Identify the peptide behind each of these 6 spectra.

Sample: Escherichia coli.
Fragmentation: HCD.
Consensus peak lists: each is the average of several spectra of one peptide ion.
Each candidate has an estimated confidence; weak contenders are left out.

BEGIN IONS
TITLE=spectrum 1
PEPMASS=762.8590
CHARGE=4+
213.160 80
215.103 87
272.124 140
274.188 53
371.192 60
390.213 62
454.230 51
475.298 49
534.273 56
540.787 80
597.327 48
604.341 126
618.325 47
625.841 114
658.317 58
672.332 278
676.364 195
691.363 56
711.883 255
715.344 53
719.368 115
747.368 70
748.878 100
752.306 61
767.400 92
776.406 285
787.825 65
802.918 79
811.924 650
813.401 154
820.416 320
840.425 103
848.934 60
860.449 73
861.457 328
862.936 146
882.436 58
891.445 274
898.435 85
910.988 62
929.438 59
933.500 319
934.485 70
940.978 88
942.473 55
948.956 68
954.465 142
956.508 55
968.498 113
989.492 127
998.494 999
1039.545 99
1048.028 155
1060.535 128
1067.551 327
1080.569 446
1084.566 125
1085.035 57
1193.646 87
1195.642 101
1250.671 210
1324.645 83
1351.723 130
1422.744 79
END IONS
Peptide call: VIMEGHQGDEYDEALSTLAELEDIGWK, probability 90%
Calculated mass: 3047.4070 Da; Intensity explained: 8%; Bond coverage: 9 of 26; Taxon: Escherichia coli
Assigned peaks: 213.160: b2, 390.213: y3, 618.325: y5, 747.368: y6, 752.306: b13++, 787.825: b14++, 860.449: y7, 989.492: y8, 1060.535: y9

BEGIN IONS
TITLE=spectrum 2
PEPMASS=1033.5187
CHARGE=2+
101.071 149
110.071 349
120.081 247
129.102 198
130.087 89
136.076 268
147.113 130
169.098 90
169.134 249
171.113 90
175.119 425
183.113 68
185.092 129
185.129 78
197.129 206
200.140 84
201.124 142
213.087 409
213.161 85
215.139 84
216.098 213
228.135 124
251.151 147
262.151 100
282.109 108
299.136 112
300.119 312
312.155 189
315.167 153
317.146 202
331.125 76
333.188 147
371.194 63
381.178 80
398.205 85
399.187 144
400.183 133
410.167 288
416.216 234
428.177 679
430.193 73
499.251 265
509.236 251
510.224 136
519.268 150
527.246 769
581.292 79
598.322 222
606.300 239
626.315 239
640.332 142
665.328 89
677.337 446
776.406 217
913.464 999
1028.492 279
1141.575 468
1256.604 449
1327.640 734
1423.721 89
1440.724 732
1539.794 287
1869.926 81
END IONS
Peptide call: VPDSQVLADLDHVASWASR, probability 99%
Calculated mass: 2065.0229 Da; Intensity explained: 81%; Bond coverage: 17 of 18; Taxon: Escherichia coli
Assigned peaks: 101.071: immonium Q, 110.071: immonium H, 169.134: a2, 171.113: int. VA, 175.119: y1, 185.092: int. PD-CO, 185.129: int. LA, 197.129: b2, 200.140: int. QV-CO, 213.087: int. PD, 213.161: int. VL, 216.098: int. SQ, 228.135: int. QV, 262.151: y2, 282.109: int. PDS-H2O, 300.119: int. PDS, 312.155: b3, 315.167: int. SQV, 331.125: int. DSQ, 333.188: y3, 371.194: a4, 381.178: b4-H2O, 399.187: b4, 428.177: int. PDSQ, 430.193: int. DSQV, 499.251: a5, 509.236: b5-H2O, 510.224: b5-NH3, 519.268: y4, 527.246: b5, 598.322: a6, 606.300: y5, 626.315: b6, 640.332: int. PDSQVL, 677.337: y6, 776.406: y7, 913.464: y8, 1028.492: y9, 1141.575: y10, 1256.604: y11, 1327.640: y12, 1440.724: y13, 1539.794: y14, 1869.926: y17

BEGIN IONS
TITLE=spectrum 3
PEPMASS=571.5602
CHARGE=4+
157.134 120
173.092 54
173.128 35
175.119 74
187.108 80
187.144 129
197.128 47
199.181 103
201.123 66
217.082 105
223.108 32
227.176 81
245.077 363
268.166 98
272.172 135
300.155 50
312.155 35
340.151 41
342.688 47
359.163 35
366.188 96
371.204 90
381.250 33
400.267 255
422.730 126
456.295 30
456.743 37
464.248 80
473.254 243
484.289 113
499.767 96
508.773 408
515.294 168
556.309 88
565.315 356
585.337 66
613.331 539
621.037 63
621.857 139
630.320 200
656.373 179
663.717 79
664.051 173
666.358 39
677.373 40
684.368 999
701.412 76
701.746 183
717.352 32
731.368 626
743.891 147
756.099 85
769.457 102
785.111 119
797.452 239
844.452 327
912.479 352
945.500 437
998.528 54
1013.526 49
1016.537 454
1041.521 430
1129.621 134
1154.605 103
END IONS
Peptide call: VRDIEALDELLATLTDDKPR, probability 99%
Calculated mass: 2282.2118 Da; Intensity explained: 85%; Bond coverage: 17 of 19; Taxon: Escherichia coli
Assigned peaks: 173.092: int. AT, 175.119: y1, 199.181: int. LL-CO, 217.082: int. TD, 227.176: int. LL, 245.077: int. DE, 272.172: y2, 300.155: int. ALD, 342.688: b6++, 366.188: y6++, 371.204: b3, 400.267: y3, 422.730: y7++, 456.295: a4, 456.743: b8++, 464.248: y8-H2O++, 473.254: y8++, 484.289: b4, 499.767: y9-H2O++, 508.773: y9++, 515.294: y4, 556.309: y10-H2O++, 565.315: y10++, 585.337: a5, 613.331: b5, 621.857: y11++, 630.320: y5, 656.373: a6, 666.358: b6-H2O, 677.373: y12-H2O++, 684.368: b6, 731.368: y6, 743.891: y13++, 769.457: a7, 797.452: b7, 844.452: y7, 912.479: b8, 945.500: y8, 998.528: y9-H2O, 1013.526: a9, 1016.537: y9, 1041.521: b9, 1129.621: y10, 1154.605: b10

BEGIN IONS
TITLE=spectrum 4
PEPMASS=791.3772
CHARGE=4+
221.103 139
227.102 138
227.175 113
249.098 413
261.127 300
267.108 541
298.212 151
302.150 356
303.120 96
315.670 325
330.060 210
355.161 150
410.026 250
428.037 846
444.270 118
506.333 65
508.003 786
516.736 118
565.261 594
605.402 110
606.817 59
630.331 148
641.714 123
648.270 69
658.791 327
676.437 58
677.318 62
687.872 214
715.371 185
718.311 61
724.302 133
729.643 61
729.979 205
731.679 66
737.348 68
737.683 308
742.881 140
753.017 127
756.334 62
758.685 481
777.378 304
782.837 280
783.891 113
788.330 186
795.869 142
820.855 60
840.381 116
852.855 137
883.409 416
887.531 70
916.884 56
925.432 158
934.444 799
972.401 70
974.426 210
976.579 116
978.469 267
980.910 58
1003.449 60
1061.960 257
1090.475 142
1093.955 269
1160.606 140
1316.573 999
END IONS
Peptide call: VPLPVVAQTAPEQQEENNADNRDNGGM[Oxidation]PR, probability 90%
Calculated mass: 3161.4796 Da; Intensity explained: 12%; Bond coverage: 9 of 28; Taxon: Escherichia coli
Assigned peaks: 506.333: b5, 516.736: y9++, 605.402: b6, 676.437: b7, 729.643: y19+++, 756.334: y14-CH4SO++, 788.330: y14++, 820.855: y15-CH4SO++, 852.855: y15++, 887.531: b9-H2O, 916.884: y16++, 972.401: y17-NH3++, 976.579: b10, 980.910: y17++, 1061.960: y19-CH4SO++, 1093.955: y19++

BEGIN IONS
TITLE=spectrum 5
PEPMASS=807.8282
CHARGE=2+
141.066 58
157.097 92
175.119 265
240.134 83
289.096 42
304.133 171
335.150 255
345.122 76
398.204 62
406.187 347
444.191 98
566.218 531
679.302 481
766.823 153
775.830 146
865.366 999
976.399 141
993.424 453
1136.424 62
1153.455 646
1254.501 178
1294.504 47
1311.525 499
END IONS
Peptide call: VGM[Oxidation]GTC[Carbamidomethyl]QGELC[Carbamidomethyl]AC[Carbamidomethyl]R, probability 99%
Calculated mass: 1613.6419 Da; Intensity explained: 95%; Bond coverage: 11 of 13; Taxon: Escherichia coli
Assigned peaks: 157.097: b2, 175.119: y1, 240.134: b3-CH4SO, 289.096: int. C[Carbamidomethyl]Q, 304.133: b3, 335.150: y2, 398.204: b5-CH4SO, 406.187: y3, 444.191: b5-H2O, 566.218: y4, 679.302: y5, 775.830: prec-CH4SO++, 865.366: y7, 976.399: y8-NH3, 993.424: y8, 1136.424: y9-NH3, 1153.455: y9, 1254.501: y10, 1294.504: y11-NH3, 1311.525: y11

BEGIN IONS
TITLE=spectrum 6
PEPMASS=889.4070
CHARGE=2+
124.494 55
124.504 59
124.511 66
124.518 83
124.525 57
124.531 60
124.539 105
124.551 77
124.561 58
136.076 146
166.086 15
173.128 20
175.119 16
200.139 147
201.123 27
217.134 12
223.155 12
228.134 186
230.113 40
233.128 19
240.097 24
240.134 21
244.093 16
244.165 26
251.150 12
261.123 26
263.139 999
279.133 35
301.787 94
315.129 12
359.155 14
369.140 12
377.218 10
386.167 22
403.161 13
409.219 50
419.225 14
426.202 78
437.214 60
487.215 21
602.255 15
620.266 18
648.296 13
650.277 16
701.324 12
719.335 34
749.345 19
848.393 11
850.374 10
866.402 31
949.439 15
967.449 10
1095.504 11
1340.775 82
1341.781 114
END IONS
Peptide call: VTGFDQAFTQEQYPF, probability 99%
Calculated mass: 1776.7995 Da; Intensity explained: 50%; Bond coverage: 9 of 14; Taxon: Escherichia coli
Assigned peaks: 136.076: immonium Y, 166.086: y1, 173.128: a2, 201.123: b2, 230.113: int. TQ, 233.128: int. YP-CO, 240.134: b3-H2O, 244.093: int. DQ, 261.123: int. YP, 263.139: y2, 315.129: int. DQA, 359.155: int. TQE, 386.167: int. QEQ, 426.202: y3, 487.215: int. TQEQ, 648.296: b6, 701.324: b7-H2O, 719.335: b7, 848.393: b8-H2O, 866.402: b8, 949.439: b9-H2O, 967.449: b9, 1095.504: b10